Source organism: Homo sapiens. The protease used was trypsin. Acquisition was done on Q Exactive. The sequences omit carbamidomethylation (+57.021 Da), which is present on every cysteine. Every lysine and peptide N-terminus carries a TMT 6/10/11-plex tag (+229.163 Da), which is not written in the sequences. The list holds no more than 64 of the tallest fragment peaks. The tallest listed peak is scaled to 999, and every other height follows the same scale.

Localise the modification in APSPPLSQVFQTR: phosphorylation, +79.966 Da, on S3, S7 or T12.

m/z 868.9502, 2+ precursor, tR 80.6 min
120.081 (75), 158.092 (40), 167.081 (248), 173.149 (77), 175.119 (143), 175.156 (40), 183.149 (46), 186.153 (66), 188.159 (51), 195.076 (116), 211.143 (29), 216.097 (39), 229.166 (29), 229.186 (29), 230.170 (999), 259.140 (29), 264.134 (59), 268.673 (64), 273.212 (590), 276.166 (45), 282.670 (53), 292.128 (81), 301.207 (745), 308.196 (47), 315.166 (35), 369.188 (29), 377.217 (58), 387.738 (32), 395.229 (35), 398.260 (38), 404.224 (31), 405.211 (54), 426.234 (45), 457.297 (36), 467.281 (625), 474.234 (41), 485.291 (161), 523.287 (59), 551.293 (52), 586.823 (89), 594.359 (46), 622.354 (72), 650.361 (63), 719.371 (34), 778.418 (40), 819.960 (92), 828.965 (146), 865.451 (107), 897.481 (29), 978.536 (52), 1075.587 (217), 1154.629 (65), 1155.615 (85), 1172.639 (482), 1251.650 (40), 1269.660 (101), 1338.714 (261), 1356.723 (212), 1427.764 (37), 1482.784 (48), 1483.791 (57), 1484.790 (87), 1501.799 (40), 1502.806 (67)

Supporting ion data: y7 at 865.451, y9 at 1075.587 and y10 at 1172.639. Fit: S3, not S7. It is S3, and not T12, that fits y7 at 865.451, y9 at 1075.587 and y10 at 1172.639. The position is S3, as in APS[Phospho]PPLSQVFQTR.

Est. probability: 99%
Peak labels: immonium F at 120.081, y1-NH3 at 158.092, y1 at 175.119, internal PL-CO at 183.149, internal PL at 211.143, internal SQ at 216.097, cleaved tag at 230.170, y2-NH3 at 259.140, a1 at 273.212, y2 at 276.166, b1 at 301.207, internal PPL at 308.196, internal SQV at 315.166, internal PPLS at 395.229, b2 at 398.260, y3 at 404.224, internal PLSQ at 426.234, b3-H3PO4 at 467.281, internal PPLSQ at 523.287, y4 at 551.293, y10²⁺ at 586.823, internal PPLSQV at 622.354, y5 at 650.361, y6 at 778.418, parent-H3PO4²⁺ at 819.960, y7 at 865.451, y8 at 978.536, y9 at 1075.587, y10-H2O at 1154.629, y10-NH3 at 1155.615, y10 at 1172.639, y12-H3PO4 at 1338.714